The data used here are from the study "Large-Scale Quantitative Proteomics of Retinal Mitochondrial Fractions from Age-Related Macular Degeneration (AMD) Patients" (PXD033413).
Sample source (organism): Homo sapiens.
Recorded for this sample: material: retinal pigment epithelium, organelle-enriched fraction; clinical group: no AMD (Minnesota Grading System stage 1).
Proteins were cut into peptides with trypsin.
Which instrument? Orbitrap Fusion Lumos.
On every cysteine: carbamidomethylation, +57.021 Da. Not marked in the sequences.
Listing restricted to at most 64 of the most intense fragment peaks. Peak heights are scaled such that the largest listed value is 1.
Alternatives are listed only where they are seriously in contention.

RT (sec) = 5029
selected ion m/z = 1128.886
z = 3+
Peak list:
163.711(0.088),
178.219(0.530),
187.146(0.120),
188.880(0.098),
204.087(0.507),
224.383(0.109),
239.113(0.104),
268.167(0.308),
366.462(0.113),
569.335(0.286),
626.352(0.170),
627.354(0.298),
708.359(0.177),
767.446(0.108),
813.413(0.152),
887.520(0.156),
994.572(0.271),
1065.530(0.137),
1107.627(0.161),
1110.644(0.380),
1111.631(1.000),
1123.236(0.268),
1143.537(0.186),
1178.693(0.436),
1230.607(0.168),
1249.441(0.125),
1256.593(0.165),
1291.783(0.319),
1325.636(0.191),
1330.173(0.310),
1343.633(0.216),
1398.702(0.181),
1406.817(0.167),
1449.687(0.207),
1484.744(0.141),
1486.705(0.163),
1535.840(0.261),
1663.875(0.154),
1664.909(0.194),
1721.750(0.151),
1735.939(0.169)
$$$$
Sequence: LTAMATHSESNLSCFAQEDIAICRPHLAIK
ID confidence: probable
Elemental formula: C144H234N42O46S3; Theoretical neutral mass: 3383.6425 Da; Intensity explained: 46%; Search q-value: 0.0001; Protein match: Protein 4.2 (EPB42, P16452); Location: 564-593; Organism: Homo sapiens; Neutral mass: 3383.636 Da
Interpreted peaks: 187.15 (a2), 268.17 (b3-H2O), 708.36 (b7-H2O), 813.41 (b8), 994.57 (y8), 1107.63 (y9), 1123.24 (precursor-NH3(3+)), 1143.54 (b11), 1178.69 (y10), 1256.59 (b12), 1291.78 (y11), 1325.64 (b13-H2O), 1330.17 (y23(2+)), 1343.63 (b13), 1398.70 (y24(2+)), 1406.82 (y12), 1484.74 (y26(2+)), 1535.84 (y13), 1663.88 (y14), 1721.75 (b16)